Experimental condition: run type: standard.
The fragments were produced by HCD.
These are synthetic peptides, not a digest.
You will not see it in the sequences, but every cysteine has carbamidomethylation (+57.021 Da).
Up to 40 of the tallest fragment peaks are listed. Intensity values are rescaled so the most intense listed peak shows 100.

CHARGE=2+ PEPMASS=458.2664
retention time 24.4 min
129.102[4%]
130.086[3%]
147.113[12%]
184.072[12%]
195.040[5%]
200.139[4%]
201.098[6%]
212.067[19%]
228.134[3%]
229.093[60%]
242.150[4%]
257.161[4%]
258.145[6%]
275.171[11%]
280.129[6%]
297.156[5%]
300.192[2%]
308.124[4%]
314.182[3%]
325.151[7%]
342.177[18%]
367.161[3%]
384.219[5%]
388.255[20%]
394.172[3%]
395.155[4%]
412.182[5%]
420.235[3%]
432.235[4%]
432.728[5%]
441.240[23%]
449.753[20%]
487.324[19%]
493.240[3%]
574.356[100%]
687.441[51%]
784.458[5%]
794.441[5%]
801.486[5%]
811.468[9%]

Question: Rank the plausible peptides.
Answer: NNISVLQK
Confidence: firm, 99%

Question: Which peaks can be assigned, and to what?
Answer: y1-H2O 129.102, y1-NH3 130.086, y1 147.113, internal-NI-CO 200.139, a2 201.098, b2-NH3 212.067, internal-NI 228.134, b2 229.093, internal-LQ 242.150, y2-H2O 257.161, y2-NH3 258.145, y2 275.171, internal-ISV 300.192, a3 314.182, b3-NH3 325.151, b3 342.177, y3 388.255, b4-NH3 412.182, prec-NH3++ 449.753, y4 487.324, y5 574.356, y6 687.441, y7-NH3 784.458, y7 801.486

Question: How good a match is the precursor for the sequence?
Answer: Theoretical m/z 458.2665; mass error -0.3 ppm.